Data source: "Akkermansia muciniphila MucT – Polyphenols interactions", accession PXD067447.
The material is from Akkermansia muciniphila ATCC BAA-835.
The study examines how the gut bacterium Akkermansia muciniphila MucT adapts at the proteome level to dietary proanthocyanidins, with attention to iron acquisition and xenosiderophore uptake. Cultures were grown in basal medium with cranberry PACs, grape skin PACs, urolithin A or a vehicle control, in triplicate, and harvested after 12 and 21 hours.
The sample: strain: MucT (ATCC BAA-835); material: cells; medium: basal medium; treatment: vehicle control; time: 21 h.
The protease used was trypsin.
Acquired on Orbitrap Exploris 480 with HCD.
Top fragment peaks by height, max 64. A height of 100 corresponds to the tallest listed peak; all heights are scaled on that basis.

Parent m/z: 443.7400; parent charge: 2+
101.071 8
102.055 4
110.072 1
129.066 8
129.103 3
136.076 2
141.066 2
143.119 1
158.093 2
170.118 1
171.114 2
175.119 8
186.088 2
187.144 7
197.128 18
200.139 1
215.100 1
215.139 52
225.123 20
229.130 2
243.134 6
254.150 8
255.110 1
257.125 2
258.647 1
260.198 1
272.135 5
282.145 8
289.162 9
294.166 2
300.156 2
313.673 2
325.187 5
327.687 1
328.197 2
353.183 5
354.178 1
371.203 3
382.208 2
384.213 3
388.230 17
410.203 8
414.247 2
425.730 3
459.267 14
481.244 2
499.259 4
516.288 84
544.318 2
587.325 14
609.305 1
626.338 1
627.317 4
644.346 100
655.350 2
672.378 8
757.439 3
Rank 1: ELGAGAVNR
How sure: 99%
Mods: none | Elemental formula: C36H63N13O13 | Explained intensity: 82% | Species: Akkermansia muciniphila | Measured neutral mass: 885.465 Da | Order taken from the database: E1-L2
Annotated peaks: 175.119: y1, 289.162: y2, 388.230: y3, 459.267: y4, 516.288: y5, 258.647: y5++, 587.325: y6, 294.166: y6++, 644.346: y7, 243.134: b2, 300.156: b3, 158.093: y1-NH3, 272.135: y2-NH3, 371.203: y3-NH3, 627.317: y7-NH3, 225.123: b2-H2O, 282.145: b3-H2O, 353.183: b4-H2O, 410.203: b5-H2O, 481.244: b6-H2O, 102.055: a1, 215.139: a2, 101.071: int GA-CO, 129.066: int GA, 143.119: int LG-CO, 171.114: int LG, 186.088: int GAG, 257.125: int GAGA